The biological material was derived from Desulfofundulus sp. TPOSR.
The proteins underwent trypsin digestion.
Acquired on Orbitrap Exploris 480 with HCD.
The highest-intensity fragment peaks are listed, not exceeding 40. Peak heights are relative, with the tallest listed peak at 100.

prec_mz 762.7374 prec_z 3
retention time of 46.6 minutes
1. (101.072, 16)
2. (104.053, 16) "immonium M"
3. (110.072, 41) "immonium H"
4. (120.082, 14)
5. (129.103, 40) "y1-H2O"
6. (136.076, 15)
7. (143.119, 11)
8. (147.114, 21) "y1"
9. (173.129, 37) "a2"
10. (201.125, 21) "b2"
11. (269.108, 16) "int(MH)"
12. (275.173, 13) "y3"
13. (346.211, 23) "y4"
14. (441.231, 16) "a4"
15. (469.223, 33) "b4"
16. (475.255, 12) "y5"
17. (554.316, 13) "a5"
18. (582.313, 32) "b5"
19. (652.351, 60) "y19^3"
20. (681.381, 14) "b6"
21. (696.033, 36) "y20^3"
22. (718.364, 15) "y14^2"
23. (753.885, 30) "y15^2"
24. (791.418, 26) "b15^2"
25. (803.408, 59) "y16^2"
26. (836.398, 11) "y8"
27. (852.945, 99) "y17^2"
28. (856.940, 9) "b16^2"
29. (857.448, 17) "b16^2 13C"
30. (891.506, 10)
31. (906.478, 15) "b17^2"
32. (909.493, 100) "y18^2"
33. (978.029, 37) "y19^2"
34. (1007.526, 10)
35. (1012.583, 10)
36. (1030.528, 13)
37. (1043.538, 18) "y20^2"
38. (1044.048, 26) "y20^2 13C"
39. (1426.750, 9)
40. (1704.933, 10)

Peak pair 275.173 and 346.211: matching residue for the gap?
The residue mass of alanine (A) is 71.037, which matches the gap of 71.038.

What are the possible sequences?
SLMHLVVAGTRDAVMMVEAGAK
Estimated probability: 99%